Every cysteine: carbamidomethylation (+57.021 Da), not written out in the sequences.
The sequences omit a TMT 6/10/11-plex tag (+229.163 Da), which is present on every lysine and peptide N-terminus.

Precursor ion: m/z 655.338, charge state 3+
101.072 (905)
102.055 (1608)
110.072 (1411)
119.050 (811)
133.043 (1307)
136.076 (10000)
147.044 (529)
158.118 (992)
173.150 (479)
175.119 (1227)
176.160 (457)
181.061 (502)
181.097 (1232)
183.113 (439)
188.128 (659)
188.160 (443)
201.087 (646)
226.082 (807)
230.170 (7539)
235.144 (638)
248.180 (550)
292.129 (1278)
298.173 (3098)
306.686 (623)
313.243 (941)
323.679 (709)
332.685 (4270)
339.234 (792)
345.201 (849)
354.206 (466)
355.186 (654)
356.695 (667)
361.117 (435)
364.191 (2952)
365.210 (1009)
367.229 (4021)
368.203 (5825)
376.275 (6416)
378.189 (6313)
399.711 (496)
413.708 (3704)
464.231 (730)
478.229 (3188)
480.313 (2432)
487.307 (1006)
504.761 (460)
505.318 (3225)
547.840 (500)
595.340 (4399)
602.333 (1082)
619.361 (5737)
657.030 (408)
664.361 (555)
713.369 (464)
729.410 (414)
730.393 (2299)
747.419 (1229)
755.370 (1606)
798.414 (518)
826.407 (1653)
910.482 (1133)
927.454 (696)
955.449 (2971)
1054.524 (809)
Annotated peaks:
- 101.072: imm(Q)
- 102.055: imm(E)
- 110.072: imm(H)
- 133.043: imm(C(cam))
- 136.076: imm(Y)
- 201.087: internal AQ(deam)
- 230.170: whole tag
- 292.129: internal YQ
- 298.173: b3++
- 339.234: a1+
- 361.117: internal CAQ(deam)
- 365.210: y4-H2O++
- 367.229: b1+
- 376.275: y1+
- 378.189: b4++
- 413.708: b5++
- 478.229: b6++
- 480.313: b2+
- 487.307: y2-H2O+
- 505.318: y2+
- 595.340: b3+
- 602.333: y3-NH3+
- 619.361: y3+
- 729.410: y4-H2O+
- 730.393: y4-NH3+
- 747.419: y4+
- 755.370: b4+
- 798.414: a5+
- 826.407: b5+
- 910.482: y5+
- 927.454: a6+
- 955.449: b6+
- 1054.524: b7+
Assignment: HIDCAQ(deam)VYQNEK
Assignment confidence: 0.99
Modifications: deamidation on Q6
Intensity explained: 73%
Bond coverage: 11 of 11
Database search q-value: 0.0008
Protein: Aldo-keto reductase family 1 member B1 (Akr1b1, P45376)
Location: 42-53
Observed mass: 1962.992 Da
Stretches of unproven order: none

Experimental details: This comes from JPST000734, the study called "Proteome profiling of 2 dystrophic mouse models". Sample origin: Mus musculus. Peptides were generated by digestion with trypsin. Instrument used: Q Exactive. Fragmentation used: HCD.